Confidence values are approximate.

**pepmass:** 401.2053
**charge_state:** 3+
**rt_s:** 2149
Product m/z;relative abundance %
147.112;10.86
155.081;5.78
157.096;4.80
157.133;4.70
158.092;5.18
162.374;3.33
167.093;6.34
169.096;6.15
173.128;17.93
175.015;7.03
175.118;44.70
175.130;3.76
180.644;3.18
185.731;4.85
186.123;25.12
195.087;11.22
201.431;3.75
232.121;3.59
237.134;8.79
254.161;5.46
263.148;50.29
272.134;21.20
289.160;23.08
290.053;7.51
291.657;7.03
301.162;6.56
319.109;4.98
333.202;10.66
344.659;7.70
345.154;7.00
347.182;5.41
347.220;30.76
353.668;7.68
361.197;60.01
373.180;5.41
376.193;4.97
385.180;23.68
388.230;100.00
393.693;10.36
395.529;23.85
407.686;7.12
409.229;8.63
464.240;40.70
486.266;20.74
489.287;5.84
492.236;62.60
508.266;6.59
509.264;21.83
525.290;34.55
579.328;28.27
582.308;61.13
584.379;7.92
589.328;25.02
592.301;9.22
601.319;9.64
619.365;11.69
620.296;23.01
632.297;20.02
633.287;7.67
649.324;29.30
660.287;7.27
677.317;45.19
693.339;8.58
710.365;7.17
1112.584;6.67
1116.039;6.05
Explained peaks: 175.118 = y1, 289.160 = y2, 388.230 = y3, 525.290 = y4, 263.148 = y4++, 582.308 = y5, 291.657 = y5++, 710.365 = y6, 361.197 = b3, 492.236 = b4, 620.296 = b5, 677.317 = b6, 407.686 = b7++, 158.092 = y1-NH3, 272.134 = y2-NH3, 508.266 = y4-NH3, 693.339 = y6-NH3, 660.287 = b6-NH3, 333.202 = a3, 464.240 = a4, 592.301 = a5, 649.324 = a6, 395.529 = precursor-NH3+++, 167.093 = int GH-CO, 195.087 = int GH, 237.134 = int HV
Ranking:
#1 RGFMQGHVNR (0.99)
Mods: none
Elemental formula: C50H80N20O13S
Matched intensity: 63%
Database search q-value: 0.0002
Precursor neutral mass: 1200.594 Da

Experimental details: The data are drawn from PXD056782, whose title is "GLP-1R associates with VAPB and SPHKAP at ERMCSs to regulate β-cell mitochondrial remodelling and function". The sample was taken from Rattus norvegicus. Recorded for this sample: material: beta cell line (insulinoma cells); extract: anti-FLAG co-immunoprecipitate, on-bead tryptic digest. The proteins were cleaved with trypsin. Instrument used: Q Exactive. Fragmentation used: HCD.